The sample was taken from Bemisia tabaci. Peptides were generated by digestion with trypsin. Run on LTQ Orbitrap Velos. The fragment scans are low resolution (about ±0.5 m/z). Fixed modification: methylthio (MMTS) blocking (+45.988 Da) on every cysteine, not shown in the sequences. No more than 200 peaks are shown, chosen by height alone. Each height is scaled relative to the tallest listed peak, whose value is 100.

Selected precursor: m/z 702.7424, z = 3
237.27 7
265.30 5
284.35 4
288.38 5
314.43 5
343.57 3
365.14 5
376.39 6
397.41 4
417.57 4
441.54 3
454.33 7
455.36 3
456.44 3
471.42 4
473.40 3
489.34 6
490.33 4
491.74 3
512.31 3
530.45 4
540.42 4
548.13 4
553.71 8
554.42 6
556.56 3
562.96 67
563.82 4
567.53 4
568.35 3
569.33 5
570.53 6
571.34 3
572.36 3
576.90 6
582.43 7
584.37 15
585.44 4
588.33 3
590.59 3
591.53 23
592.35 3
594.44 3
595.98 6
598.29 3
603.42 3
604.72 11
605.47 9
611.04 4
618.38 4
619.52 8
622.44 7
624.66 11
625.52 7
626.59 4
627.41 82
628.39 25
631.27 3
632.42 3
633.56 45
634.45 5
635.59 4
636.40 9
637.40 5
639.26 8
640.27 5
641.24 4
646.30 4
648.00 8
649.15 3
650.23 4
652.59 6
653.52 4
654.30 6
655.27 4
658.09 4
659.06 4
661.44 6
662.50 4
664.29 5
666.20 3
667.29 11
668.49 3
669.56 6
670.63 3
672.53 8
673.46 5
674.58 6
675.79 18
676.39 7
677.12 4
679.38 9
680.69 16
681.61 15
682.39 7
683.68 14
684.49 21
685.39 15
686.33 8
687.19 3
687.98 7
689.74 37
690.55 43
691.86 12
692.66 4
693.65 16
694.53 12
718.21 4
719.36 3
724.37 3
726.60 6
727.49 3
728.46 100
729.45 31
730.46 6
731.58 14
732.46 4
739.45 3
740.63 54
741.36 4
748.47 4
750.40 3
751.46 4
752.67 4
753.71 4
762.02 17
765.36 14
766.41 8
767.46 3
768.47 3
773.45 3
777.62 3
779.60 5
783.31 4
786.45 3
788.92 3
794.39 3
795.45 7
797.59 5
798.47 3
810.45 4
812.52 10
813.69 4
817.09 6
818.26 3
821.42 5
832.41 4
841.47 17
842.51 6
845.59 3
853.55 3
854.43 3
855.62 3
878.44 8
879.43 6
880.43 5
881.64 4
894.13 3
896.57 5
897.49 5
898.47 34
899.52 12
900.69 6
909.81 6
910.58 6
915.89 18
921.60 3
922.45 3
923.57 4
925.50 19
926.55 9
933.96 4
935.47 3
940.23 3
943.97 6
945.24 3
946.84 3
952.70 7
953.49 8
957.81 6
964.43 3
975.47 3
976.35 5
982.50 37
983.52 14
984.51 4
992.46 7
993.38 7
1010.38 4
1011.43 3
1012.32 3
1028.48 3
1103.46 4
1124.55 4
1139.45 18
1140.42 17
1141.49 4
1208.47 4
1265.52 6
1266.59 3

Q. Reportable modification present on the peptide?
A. No.

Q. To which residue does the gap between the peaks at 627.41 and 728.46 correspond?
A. Gap 101.05: threonine (T), residue mass 101.05.

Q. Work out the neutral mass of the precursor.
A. 2105.205 Da, from (m/z − 1.00728) × 3.

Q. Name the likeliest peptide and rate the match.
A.
- KLTQIIDLGPEGITPLELR, 99%

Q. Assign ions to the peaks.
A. y5 at 627.41, y6 at 728.46, y7 at 841.47, y8 at 898.47, y10 at 1124.55, y10^2 at 562.96, y11^2 at 591.53, y14^2 at 762.02, b5 at 584.37, b7 at 812.52, b8 at 925.50, b9 at 982.50, b11^2 at 604.72, b12^2 at 633.56, b13^2 at 689.74, b14^2 at 740.63, b6-18 at 679.38, b14-18^2 at 731.58, b5+i at 585.44, y5+i at 628.39, y6+i at 729.45, b7+i at 813.69, y7+i at 842.51, y8+i at 899.52, b8+i at 926.55, b9+i at 983.52

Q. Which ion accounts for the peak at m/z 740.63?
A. It is b14^2 at m/z 740.63: the first 14 residues (KLTQIIDLGPEGIT), charge 2+.

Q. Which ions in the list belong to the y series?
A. y5, y6, y7, y8, y10, y11 and y14.

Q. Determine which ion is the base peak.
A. The ion y6 gives the peak at m/z 728.46; it corresponds to the last 6 residues (TPLELR), charge 1+.